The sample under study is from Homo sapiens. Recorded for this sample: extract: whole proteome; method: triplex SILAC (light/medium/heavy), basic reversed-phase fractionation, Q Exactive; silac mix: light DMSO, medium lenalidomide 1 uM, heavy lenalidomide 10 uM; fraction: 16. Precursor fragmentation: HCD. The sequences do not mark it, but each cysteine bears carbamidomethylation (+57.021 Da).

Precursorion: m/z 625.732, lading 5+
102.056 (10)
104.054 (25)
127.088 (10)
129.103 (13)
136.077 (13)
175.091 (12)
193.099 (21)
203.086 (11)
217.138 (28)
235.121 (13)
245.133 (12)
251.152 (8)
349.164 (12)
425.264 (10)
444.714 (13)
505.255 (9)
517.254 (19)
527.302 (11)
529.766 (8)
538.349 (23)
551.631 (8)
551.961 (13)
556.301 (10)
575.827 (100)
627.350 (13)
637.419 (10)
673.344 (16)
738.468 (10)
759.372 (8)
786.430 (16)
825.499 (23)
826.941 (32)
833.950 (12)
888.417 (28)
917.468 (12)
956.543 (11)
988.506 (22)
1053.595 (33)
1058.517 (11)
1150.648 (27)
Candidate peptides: {"MLKEEQEVAMLGVPHNPAPPMSTVIHIR": "90%"}
PTMs: none; Chemical formula: C137H226N38O39S3; Calculated mass: 3123.6032 Da; Taxon: Homo sapiens; Measured neutral mass: 3123.624 Da; Order not shown by the fragments: M1-L2, K3-Q6, V8-A9, M10-V13, P14-A18, H26-R28
Identified fragments:
y3	425.26
y4	538.35
y5	637.42
y6	738.47
y7	825.50
y8	956.54
y9	1053.60
y9++	527.30
y10	1150.65
y10++	575.83
y15++	833.95
y15+++	556.30
b2	245.13
b6	759.37
b7	888.42
b7++	444.71
b9	1058.52
b9++	529.77
a2	217.14
int(AM-CO)	175.09
int(AM)	203.09
int(PH)	235.12
int(IH)	251.15
int(PHN)	349.16
int(PHNPA)	517.25
immonium E	102.06
immonium M	104.05